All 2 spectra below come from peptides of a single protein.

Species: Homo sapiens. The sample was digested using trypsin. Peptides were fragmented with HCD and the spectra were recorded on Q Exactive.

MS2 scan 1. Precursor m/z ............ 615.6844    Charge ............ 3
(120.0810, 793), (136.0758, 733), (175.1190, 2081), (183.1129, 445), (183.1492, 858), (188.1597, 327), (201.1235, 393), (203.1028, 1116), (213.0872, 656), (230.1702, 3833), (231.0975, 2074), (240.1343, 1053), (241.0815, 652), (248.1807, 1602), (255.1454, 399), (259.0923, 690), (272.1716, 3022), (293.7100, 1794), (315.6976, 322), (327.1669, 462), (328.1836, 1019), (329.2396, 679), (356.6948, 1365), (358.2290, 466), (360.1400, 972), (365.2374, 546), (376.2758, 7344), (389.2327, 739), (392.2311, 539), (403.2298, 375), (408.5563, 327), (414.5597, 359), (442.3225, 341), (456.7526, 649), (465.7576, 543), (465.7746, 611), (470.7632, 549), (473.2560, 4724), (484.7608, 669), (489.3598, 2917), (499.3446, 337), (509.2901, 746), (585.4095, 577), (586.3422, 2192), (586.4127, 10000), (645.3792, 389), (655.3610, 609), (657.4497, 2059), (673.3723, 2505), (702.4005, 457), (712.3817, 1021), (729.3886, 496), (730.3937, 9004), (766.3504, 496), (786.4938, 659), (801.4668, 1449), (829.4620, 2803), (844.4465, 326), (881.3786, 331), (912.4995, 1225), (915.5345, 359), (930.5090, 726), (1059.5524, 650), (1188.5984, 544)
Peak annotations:
376.2758: y1+
489.3598: y2+
586.4127: y3+
293.7100: y3++
657.4497: y4+
786.4938: y5+
915.5345: y6+
358.2290: b2+
473.2560: b3+
586.3422: b4+
673.3723: b5+
730.3937: b6+
829.4620: b7+
930.5090: b8+
1059.5524: b9+
1188.5984: b10+
655.3610: b5-H2O+
712.3817: b6-H2O+
912.4995: b8-H2O+
645.3792: a5+
702.4005: a6+
801.4668: a7+
183.1129: internal LS-H2O
201.1235: internal LS
203.1028: internal TE-CO
213.0872: internal TE-H2O
231.0975: internal TE
241.0815: internal EE-H2O
259.0923: internal EE
360.1400: internal TEE
230.1702: cleaved tag
Best match: [TMT6plex]-GADLSGVTEEAPLK[TMT6plex]
Match confidence: almost certain, 99%

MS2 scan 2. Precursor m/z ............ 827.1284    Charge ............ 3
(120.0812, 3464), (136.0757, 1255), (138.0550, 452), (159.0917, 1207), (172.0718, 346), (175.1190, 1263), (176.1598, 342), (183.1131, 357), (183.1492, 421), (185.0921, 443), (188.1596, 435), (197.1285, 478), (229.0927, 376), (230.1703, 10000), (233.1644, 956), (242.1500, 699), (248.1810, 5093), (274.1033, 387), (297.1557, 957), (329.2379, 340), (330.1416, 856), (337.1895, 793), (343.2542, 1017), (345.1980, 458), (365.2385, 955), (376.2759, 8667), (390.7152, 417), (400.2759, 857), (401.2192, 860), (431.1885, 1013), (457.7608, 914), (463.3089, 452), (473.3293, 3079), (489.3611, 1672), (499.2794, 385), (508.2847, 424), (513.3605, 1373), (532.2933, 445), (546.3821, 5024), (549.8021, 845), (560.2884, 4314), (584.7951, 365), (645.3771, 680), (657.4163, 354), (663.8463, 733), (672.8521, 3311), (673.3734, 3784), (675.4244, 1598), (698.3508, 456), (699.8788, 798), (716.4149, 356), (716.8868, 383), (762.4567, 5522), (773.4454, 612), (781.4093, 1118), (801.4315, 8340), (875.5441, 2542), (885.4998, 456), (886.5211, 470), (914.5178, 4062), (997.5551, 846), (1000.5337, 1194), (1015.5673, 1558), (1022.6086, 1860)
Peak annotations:
376.2759: y1+
489.3611: y2+
546.3821: y3+
675.4244: y4+
762.4567: y5+
875.5441: y6+
1022.6086: y7+
345.1980: b1+
560.2884: b3+
673.3734: b4+
801.4315: b5+
914.5178: b6+
1015.5673: b7+
657.4163: y4-H2O+
997.5551: b7-H2O+
532.2933: a3+
645.3771: a4+
886.5211: a6+
172.0718: internal GN
229.0927: internal GNG
242.1500: internal QL
274.1033: internal SEG
330.1416: internal TGNG
120.0812: immonium F
230.1703: cleaved tag
Best match: [TMT6plex]-DSQLQLTTGNGLFLSEGLK[TMT6plex]
Match confidence: almost certain, 99%

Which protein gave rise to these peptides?
Alpha-1-antitrypsin (SERPINA1, P01009).

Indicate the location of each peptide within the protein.
DSQLQLTTGNGLFLSEGLK (131-149), GADLSGVTEEAPLK (339-352).

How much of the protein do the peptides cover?
The protein has 418 residues and they cover 33 of them (8%).